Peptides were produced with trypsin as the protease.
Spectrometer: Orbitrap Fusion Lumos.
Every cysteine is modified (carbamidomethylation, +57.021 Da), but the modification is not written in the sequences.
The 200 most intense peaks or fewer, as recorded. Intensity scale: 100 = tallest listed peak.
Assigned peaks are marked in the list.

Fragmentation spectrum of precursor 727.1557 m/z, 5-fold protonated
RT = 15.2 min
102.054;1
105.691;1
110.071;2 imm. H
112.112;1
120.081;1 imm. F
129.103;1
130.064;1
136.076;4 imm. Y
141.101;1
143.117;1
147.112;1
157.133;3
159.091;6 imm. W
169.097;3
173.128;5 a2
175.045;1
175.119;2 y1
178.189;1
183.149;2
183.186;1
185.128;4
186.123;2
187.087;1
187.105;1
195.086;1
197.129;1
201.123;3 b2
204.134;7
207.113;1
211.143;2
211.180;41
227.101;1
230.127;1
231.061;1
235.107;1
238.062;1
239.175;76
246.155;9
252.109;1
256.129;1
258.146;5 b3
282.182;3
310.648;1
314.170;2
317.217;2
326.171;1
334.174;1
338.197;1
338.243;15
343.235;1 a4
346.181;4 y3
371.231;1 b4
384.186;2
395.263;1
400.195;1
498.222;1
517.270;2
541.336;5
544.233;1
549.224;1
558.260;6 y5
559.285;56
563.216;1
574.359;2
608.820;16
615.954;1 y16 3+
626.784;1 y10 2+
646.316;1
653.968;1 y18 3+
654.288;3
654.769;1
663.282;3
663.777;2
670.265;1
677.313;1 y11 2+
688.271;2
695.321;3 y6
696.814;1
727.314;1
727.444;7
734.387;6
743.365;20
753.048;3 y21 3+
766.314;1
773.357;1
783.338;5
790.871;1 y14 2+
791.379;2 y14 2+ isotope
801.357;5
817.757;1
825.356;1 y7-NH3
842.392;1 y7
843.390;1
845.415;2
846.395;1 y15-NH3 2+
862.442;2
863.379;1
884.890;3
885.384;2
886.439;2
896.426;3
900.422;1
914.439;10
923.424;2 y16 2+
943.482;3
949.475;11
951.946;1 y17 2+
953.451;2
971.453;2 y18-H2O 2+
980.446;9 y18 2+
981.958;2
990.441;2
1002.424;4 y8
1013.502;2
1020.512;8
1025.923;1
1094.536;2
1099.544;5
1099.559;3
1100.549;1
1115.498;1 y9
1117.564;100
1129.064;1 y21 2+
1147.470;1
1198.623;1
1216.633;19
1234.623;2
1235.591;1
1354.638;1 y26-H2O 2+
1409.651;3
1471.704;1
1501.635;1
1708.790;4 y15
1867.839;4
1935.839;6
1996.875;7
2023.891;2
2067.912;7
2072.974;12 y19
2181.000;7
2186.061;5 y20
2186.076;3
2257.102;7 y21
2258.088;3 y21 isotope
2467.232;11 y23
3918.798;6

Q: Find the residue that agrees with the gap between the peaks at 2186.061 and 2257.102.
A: Difference 71.041, in line with alanine (A) (residue mass 71.037).

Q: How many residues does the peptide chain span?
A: A total of 34 residues.

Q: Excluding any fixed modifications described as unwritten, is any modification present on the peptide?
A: No modifications to list.

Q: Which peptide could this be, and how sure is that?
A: SLGLYAWDDGSPLALLGGHQGGITHLCFHPDGNR 99%

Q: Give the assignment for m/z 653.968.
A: What appears at m/z 653.968 is y18 3+, namely the last 18 residues (GGHQGGITHLCFHPDGNR), charge 3+.